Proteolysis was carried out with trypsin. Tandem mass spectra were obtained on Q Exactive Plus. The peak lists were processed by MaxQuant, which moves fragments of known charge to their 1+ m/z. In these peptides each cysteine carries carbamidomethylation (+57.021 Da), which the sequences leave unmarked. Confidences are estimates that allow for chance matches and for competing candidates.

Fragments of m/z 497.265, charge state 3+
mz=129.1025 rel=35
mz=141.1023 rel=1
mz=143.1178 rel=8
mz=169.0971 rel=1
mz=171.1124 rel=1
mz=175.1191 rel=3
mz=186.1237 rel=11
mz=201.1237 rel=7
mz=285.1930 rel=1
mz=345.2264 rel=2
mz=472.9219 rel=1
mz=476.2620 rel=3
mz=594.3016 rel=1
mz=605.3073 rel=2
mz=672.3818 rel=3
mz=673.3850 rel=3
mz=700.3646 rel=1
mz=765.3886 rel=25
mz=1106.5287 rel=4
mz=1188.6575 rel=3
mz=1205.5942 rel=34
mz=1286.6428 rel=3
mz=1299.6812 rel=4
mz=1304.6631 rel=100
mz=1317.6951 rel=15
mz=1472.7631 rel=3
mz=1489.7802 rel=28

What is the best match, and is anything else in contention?
GKVVRTEDEMGLR
Match confidence: 99%

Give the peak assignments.
1304.6631 -> y11, 1205.5942 -> y10, 1489.7802 -> precursor, 186.1237 -> b2, 143.1178 -> internal-GL-CO, 1106.5287 -> y9, 1286.6428 -> y11-H2O, 175.1191 -> y1, 476.2620 -> y4, 345.2264 -> y3, 605.3073 -> y5, 285.1930 -> b3, 171.1124 -> internal-GL, 169.0971 -> b2-NH3, 594.3016 -> y10-H2O++